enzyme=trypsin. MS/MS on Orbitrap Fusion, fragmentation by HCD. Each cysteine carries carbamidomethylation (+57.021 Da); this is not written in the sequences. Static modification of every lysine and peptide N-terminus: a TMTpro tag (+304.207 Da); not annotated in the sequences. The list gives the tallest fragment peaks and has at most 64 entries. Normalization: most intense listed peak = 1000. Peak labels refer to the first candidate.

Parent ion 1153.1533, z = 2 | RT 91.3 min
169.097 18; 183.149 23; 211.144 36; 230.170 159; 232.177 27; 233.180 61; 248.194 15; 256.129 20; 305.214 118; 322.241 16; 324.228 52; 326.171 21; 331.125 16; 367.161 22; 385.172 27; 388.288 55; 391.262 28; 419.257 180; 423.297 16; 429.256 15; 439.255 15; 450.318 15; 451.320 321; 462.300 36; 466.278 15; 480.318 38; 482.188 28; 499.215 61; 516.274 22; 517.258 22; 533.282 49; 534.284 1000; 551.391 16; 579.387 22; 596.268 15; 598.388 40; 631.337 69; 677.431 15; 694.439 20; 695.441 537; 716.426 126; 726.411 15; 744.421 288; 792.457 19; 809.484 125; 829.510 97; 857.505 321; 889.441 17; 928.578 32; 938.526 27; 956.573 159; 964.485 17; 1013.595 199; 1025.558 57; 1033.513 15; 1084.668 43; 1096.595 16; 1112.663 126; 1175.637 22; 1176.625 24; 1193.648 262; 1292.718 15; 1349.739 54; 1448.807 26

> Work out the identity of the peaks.
451.320 (y1+ +K), 598.388 (y2+ +F), 695.441 (y3+ +P), 809.484 (y4+ +N), 938.526 (y5+ +E), 1025.558 (y6+ +S), 1096.595 (y7+ +A), 1193.648 (y8+ +P), 1292.718 (y9+ +V), 1349.739 (y10+ +G), 1448.807 (y11+ +V), 419.257 (b1+ +N), 534.284 (b2+ +D), 631.337 (b3+ +P), 744.421 (b4+ +L), 857.505 (b5+ +L), 956.573 (b6+ +V), 1013.595 (b7+ +G), 1112.663 (b8+ +V), 677.431 (y3-H2O+), 792.457 (y4-NH3+), 1175.637 (y8-H2O+), 1176.625 (y8-NH3+), 516.274 (b2-H2O+), 517.258 (b2-NH3+), 726.411 (b4-H2O+), 391.262 (a1+), 716.426 (a4+), 829.510 (a5+), 928.578 (a6+), 1084.668 (a8+), 169.097 (int(PA)), 183.149 (int(PL-CO)), 211.144 (int(PL)), 256.129 (int(PAS)), 324.228 (int(PLL)), 326.171 (int(DPL)), 331.125 (int(SEN)), 385.172 (int(PASE)), 423.297 (int(PLLV)), 439.255 (int(DPLL)), 480.318 (int(PLLVG)), 499.215 (int(PASEN)), 579.387 (int(PLLVGV)), 596.268 (int(PASENP)), 305.214 (cleaved tag)

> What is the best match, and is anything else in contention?
NDPLLVGVPASENPFK, 0.99

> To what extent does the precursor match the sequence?
Against the calculated m/z of 1153.1560, the error is -2.4 ppm.

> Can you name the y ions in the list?
y1, y2, y3, y4, y5, y6, y7, y8, y9, y10 and y11.

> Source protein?
Guanine nucleotide-binding protein G(I)/G(S)/G(O) subunit gamma-7 (Gng7, P43425), residues 45 to 60.